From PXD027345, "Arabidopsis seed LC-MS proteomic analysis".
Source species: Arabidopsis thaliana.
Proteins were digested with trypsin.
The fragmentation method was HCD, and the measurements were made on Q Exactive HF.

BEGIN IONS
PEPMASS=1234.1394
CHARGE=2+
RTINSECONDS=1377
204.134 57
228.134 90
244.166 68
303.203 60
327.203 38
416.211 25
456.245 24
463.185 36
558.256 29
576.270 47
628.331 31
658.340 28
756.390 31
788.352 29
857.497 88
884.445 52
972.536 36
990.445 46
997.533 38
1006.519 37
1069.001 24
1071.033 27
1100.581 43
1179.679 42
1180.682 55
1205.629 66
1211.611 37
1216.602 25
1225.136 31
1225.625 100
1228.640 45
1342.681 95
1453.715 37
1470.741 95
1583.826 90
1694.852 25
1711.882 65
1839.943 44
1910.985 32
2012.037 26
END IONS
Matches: none found
Precursor neutral mass: 2466.264 Da